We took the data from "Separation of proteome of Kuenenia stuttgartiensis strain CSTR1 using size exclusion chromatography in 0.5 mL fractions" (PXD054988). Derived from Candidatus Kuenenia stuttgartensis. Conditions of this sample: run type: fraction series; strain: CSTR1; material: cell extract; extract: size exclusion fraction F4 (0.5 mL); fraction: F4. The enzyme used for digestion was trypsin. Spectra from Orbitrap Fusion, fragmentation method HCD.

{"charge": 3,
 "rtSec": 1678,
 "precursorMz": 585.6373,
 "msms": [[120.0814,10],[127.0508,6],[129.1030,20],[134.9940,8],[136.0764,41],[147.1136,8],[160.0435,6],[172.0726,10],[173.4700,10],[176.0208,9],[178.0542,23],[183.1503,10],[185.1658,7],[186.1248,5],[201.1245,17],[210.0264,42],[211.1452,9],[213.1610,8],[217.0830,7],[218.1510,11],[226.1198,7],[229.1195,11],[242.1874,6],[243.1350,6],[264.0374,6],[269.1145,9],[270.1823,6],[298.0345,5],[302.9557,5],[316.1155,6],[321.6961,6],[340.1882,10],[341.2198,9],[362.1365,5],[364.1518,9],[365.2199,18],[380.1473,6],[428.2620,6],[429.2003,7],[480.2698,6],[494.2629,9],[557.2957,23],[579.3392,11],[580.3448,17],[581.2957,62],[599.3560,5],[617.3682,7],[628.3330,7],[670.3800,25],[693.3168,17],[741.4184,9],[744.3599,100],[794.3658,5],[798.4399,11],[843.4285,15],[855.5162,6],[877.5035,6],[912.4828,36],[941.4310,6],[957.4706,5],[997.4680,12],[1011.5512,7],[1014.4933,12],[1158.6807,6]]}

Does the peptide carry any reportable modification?
No, there is none to report.

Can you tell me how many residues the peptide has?
Residues: 16.

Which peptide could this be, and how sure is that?
LKAEDIAGNVYSEFAK - near certain

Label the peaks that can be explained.
- 147.1136: y1+ +K
- 218.1510: y2+ +A
- 365.2199: y3+ +F
- 494.2629: y4+ +E
- 581.2957: y5+ +S
- 744.3599: y6+ +Y
- 843.4285: y7+ +V
- 957.4706: y8+ +N
- 1014.4933: y9+ +G
- 242.1874: b2+ +LK
- 557.2957: b5+ +AED
- 670.3800: b6+ +I
- 741.4184: b7+ +A
- 798.4399: b8+ +G
- 912.4828: b9+ +N
- 1011.5512: b10+ +V
- 129.1030: y1-H2O+
- 201.1245: y2-NH3+
- 997.4680: y9-NH3+
- 172.0726: int GN
- 217.0830: int SE
- 229.1195: int DI
- 316.1155: int AED
- 362.1365: int YSE-H2O
- 364.1518: int SEF
- 380.1473: int YSE
- 429.2003: int AEDI
- 120.0814: immonium F
- 136.0764: immonium Y

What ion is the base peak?
Peak at m/z 744.3599, assigned y6+: the last 6 residues (YSEFAK), charge 1+.

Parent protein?
Putative outer membrane protein (OMP) (KSMBR1_1628, Q1PZX1, Kuenenia stuttgartiensis), residues 100 to 115; number of other genes with the same peptide: 1.